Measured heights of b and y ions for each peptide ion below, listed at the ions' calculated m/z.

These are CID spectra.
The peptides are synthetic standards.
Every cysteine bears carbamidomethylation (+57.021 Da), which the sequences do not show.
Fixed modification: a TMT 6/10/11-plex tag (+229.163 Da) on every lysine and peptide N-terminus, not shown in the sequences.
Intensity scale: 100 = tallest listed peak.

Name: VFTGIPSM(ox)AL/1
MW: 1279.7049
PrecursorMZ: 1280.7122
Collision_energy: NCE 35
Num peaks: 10
476.3070 7 b2
534.2592 8 y5
577.3547 12 b3
634.3762 52 b4
747.4603 100 b5
844.5130 2 b6
931.5450 7 b7
952.4808 4 y9
1078.5804 7 b8
1149.6176 10 b9

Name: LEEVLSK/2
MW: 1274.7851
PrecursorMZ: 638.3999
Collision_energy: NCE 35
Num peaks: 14
338.2338 3 y4^2
343.2543 43 b1
376.2757 37 y1
463.3078 85 y2
467.2764 3 y6^2
472.2969 78 b2
576.3918 95 y3
601.3395 100 b3
675.4603 71 y4
700.4079 72 b4
804.5028 74 y5
813.4919 56 b5
900.5240 26 b6
933.5454 79 y6

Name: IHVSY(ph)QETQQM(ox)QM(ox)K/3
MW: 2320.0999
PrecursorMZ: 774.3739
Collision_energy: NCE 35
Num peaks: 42
240.6602 1 b2^2
262.1592 1 y2^2
290.1944 1 b3^2
326.1885 5 y3^2
333.7104 1 b4^2
343.2543 5 b1
376.2757 44 y1
399.7062 8 y4^2
455.2253 13 b5^2
463.7355 12 y5^2
480.3132 4 b2
519.2546 15 b6^2
523.3112 24 y2
527.7648 11 y6^2
578.2886 13 y7^2
579.3816 4 b3
583.7759 13 b7^2
634.2997 22 b8^2
642.8099 14 y8^2
651.3697 49 y3
666.4136 6 b4
698.3290 54 b9^2
706.8392 22 y9^2
762.3583 100 b10^2
798.4051 26 y4
828.3540 10 y10^2
835.8760 49 b11^2
871.8701 3 y11^2
899.9053 40 b12^2
909.4433 12 b5
921.4042 4 y12^2
926.4637 20 y5
973.4230 23 b13^2
989.9337 5 y13^2
1037.5018 38 b6
1054.5222 7 y6
1155.5699 5 y7
1166.5444 15 b7
1267.5922 7 b8
1284.6125 2 y8
1395.6508 12 b9
1523.7094 5 b10

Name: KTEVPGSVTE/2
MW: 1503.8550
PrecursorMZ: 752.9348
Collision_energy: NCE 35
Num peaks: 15
249.1081 4 y2
507.3234 5 b5^2
535.8342 9 b6^2
579.3502 65 b7^2
587.4281 6 b1
589.2828 68 y6
628.8843 58 b8^2
679.4082 62 b9^2
688.4758 21 b2
817.5184 30 b3
916.5868 100 b4
918.4415 5 y9
1070.6610 3 b6
1157.6930 4 b7
1256.7615 6 b8

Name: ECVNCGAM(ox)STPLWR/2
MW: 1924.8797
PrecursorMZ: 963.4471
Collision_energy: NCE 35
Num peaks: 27
359.2128 40 b1
361.1983 6 y2
474.2823 6 y3
519.2435 38 b2
571.3351 100 y4
618.3119 40 b3
654.7948 4 y11^2
672.3828 19 y5
704.3290 6 y12^2
732.3548 38 b4
759.4148 25 y6
784.3444 2 y13^2
892.3854 37 b5
906.4502 17 y7
949.4069 13 b6
977.4873 6 y8
1020.4440 37 b7
1034.5088 29 y9
1167.4794 17 b8
1194.5394 21 y10
1254.5115 15 b9
1308.5824 44 y11
1355.5591 63 b10
1407.6508 15 y12
1565.6959 15 b12
1567.6814 35 y13
1751.7753 33 b13

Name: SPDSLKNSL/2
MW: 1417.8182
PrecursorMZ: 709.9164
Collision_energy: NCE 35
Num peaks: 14
317.2022 28 b1
529.2819 89 b3
543.8316 23 b6^2
551.8189 10 y8^2
600.8531 30 b7^2
616.3140 4 b4
644.3691 33 b8^2
690.4348 11 y4
729.3980 6 b5
803.5188 6 y5
890.5508 100 y6
1005.5778 3 y7
1086.6559 1 b6
1102.6306 62 y8